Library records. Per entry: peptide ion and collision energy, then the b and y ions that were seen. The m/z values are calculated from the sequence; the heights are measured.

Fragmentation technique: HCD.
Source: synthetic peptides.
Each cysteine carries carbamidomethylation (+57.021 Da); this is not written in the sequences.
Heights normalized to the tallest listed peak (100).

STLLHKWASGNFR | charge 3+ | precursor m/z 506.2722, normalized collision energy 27
1102.554|1 (y9+)
965.495|13 (y8+)
937.525|2 (b8+)
866.488|2 (b7+)
837.400|37 (y7+)
715.389|11 (y12++)
680.409|10 (b6+)
671.849|2 (b12++)
664.865|100 (y11++)
651.321|48 (y6+)
608.323|72 (y10++)
580.284|59 (y5+)
551.781|90 (y9++)
512.782|2 (b9++)
493.252|15 (y4+)
483.251|27 (y8++)
469.266|16 (b8++)
436.230|3 (y3+)
433.748|12 (b7++)
419.204|5 (y7++)
415.255|3 (b4+)
322.187|2 (y2+)
302.171|12 (b3+)
290.646|2 (y5++)
189.087|28 (b2+)
175.119|7 (y1+)

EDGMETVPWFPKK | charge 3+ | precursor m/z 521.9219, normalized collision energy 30
1002.577|3 (y8+)
901.529|4 (y7+)
802.461|100 (y6+)
717.858|2 (y12++)
705.408|18 (y5+)
663.229|7 (b6+)
660.344|3 (y11++)
566.313|8 (y9++)
562.181|4 (b5+)
519.329|25 (y4+)
501.792|2 (y8++)
451.268|7 (y7++)
433.139|5 (b4+)
401.734|96 (y6++)
372.261|42 (y3+)
353.208|2 (y5++)
302.098|3 (b3+)
275.208|4 (y2+)
245.077|4 (b2+)
186.634|2 (y3++)
147.113|14 (y1+)

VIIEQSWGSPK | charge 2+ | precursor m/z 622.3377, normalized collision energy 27
1144.600|8 (y10+)
1031.516|100 (y9+)
918.432|58 (y8+)
789.389|24 (y7+)
661.330|14 (y6+)
574.298|7 (y5+)
572.803|4 (y10++)
516.261|12 (y9++)
455.286|3 (b4+)
388.219|6 (y4+)
331.198|6 (y3+)
326.244|8 (b3+)
244.166|11 (y2+)
213.160|44 (b2+)

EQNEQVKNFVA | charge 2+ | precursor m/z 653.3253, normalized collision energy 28
1117.527|58 (b9+)
1048.542|29 (y9+)
970.459|32 (b8+)
805.457|23 (y7+)
728.321|16 (b6+)
677.398|23 (y6+)
608.801|100 (b10++)
578.330|39 (y5+)
559.267|42 (b9++)
501.194|10 (b4+)
485.733|29 (b8++)
372.151|23 (b3+)
258.108|58 (b2+)
189.123|48 (y2+)

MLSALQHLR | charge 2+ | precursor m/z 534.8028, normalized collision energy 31
937.558|15 (y8+)
824.474|100 (y7+)
781.403|3 (b7+)
737.442|20 (y6+)
666.405|20 (y5+)
553.320|22 (y4+)
469.283|13 (y8++)
425.262|11 (y3+)
412.741|25 (y7++)
403.201|3 (b4+)
369.224|5 (y6++)
333.706|2 (y5++)
332.164|7 (b3+)
288.203|6 (y2+)
245.132|20 (b2+)
175.119|33 (y1+)

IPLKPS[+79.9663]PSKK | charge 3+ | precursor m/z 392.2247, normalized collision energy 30
851.439|37 (y7+)
723.344|100 (y6+)
531.291|92 (y9++)
459.293|53 (y4+)
426.223|44 (y7++)
275.208|17 (y2+)
211.144|87 (b2+)
147.113|99 (y1+)

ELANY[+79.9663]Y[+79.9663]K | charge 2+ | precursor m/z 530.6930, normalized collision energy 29
818.252|100 (y5+)
747.215|74 (y4+)
633.172|42 (y3+)
466.172|8 (y6++)
409.630|77 (y5++)
390.142|42 (y2+)
374.111|19 (y4++)
243.134|25 (b2+)
147.113|51 (y1+)